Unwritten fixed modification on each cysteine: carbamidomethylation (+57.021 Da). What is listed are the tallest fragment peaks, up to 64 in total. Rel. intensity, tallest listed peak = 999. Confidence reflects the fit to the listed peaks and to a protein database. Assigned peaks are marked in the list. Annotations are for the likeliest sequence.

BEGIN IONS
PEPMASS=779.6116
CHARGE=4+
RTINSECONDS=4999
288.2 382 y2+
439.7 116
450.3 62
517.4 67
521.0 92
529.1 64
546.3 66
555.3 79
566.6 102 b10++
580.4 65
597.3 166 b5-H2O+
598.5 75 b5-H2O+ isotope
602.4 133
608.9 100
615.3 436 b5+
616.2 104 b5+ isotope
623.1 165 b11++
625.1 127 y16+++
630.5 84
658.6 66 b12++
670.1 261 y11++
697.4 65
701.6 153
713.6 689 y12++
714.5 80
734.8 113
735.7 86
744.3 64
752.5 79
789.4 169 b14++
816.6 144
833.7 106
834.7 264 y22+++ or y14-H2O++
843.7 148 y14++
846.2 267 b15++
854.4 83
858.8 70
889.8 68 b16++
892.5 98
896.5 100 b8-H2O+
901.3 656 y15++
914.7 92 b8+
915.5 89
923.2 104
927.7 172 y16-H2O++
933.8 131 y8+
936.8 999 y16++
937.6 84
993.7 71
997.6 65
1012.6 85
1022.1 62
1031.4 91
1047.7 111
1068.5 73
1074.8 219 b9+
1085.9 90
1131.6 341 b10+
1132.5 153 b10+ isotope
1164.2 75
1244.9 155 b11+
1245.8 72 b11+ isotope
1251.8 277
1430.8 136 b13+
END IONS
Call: FGSYCPTTCGIADFLSNYQTSVDKDLR, 0.90
Mods: only the fixed ones; Elemental formula: C135H203N35O46S2; Precursor neutral mass: 3114.417 Da; Order taken from the database: F1-C5, P6-T8, N17-Q19, T20-D25, L26-R27

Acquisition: Sample from Ovis aries. Experimental condition: strain: Ile-de-France; material: granulosa cells from preovulatory follicles; fraction: gel band 1. Digestion: trypsin. Instrument for these spectra: LTQ Orbitrap Velos. Fragments were measured at unit resolution, so match them within 0.5 m/z.